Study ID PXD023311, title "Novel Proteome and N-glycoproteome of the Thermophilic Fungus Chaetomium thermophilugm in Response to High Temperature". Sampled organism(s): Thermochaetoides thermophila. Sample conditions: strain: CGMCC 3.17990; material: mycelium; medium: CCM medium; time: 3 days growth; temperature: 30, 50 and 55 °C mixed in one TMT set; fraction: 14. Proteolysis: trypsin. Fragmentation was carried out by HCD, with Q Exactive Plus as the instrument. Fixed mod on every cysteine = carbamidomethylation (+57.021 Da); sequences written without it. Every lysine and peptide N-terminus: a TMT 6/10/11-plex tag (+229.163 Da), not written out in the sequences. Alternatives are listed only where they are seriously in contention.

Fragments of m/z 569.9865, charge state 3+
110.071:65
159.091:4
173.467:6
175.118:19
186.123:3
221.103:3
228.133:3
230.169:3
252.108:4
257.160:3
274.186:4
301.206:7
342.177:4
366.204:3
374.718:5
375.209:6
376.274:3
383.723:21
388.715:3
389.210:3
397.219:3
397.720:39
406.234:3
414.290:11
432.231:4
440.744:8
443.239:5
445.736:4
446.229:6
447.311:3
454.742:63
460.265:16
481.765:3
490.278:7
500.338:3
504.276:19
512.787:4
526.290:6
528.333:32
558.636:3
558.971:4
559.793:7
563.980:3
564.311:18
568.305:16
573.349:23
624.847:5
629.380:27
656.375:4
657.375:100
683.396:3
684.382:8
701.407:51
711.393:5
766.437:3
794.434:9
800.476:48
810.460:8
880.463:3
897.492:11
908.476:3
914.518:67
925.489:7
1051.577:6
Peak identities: b(4) (657.38); y(7) (914.52); immonium H (110.07); b(6)++ (454.74); y(5) (701.41); y(6) (800.48); b(5)++ (397.72); b(3) (528.33); a(4) (629.38); y(4) (573.35); y(1) (175.12); b(7)++ (504.28); parent-NH3+++ (564.31); b(8)++ (568.31); y(3) (460.27); b(2) (414.29); y(7)-NH3 (897.49); b(5) (794.43); y(5)-NH3 (684.38); b(8)-NH3++ (559.79); b(1) (301.21); b(6)-NH3++ (446.23); y(8)++ (526.29); y(8) (1051.58); b(9)++ (624.85); y(3)-NH3 (443.24); immonium W (159.09); b(6)-H2O++ (445.74); int. HN (252.11); y(2) (274.19); int. NVQ (342.18); tag ion (230.17); b(5)-H2O++ (388.72); b(6) (908.48); y(2)-NH3 (257.16); parent-H2O+++ (563.98); int. LN (228.13); a(3) (500.34); a(5) (766.44); b(5)-NH3++ (389.21)
Hits: {"ALNEHNVQIWVR": "99%"}
Theoretical neutral mass: 1706.9419 Da; Error: -2.5 ppm; Bond coverage: 11 of 11; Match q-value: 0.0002; Source protein: ATP citrate synthase (CTHT_0015970, G0S248); Measured neutral mass: 1706.938 Da